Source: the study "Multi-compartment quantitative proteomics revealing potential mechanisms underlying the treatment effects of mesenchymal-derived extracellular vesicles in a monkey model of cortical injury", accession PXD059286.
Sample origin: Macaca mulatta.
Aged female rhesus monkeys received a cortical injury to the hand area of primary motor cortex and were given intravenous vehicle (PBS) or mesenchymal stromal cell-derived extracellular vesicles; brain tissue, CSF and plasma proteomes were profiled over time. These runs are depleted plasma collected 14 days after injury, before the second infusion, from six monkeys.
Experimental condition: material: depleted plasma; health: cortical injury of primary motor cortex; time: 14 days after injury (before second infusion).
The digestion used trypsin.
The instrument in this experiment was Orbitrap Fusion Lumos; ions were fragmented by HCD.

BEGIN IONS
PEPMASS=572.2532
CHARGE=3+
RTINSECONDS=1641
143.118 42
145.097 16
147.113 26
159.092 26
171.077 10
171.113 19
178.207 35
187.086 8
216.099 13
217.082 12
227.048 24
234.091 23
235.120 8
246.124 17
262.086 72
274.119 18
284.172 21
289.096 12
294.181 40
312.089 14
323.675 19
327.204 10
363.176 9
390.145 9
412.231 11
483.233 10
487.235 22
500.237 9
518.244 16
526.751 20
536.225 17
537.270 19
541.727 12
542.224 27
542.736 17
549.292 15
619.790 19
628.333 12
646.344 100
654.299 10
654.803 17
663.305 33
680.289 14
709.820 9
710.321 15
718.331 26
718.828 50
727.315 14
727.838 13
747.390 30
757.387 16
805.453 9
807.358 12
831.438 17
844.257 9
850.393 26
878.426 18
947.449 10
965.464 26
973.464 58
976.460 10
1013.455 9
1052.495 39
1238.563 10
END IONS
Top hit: TC(cam)QSWSSMTPHQHK [very high]
Precursor error: +1.5 ppm
Bonds covered: 13 of 13
From protein: Apolipoprotein(a) (LPA, P14417)
Measured neutral mass: 1713.738 Da
Order not fixed by the main ion series: none
Fragment assignments: 147.113 = y(1) | 284.172 = y(2) | 412.231 = y(3) | 549.292 = y(4) | 646.344 = y(5) | 323.675 = y(5)²⁺ | 747.390 = y(6) | 878.426 = y(7) | 965.464 = y(8) | 483.233 = y(8)²⁺ | 1052.495 = y(9) | 526.751 = y(9)²⁺ | 619.790 = y(10)²⁺ | 663.305 = y(11)²⁺ | 807.358 = y(13)²⁺ | 262.086 = b(2) | 390.145 = b(3) | 947.449 = y(8)-H2O | 654.299 = y(11)-H2O²⁺ | 718.331 = y(12)-H2O²⁺ | 718.828 = y(12)-NH3²⁺ | 234.091 = a(2) | 216.099 = internal-QS | 235.120 = internal-PH | 246.124 = internal-SW-CO | 274.119 = internal-SW | 289.096 = internal-C(cam)Q | 363.176 = internal-PHQ | 500.237 = internal-PHQH | 159.092 = imm(W) | 654.803 = y(11)-H2O²⁺ 13C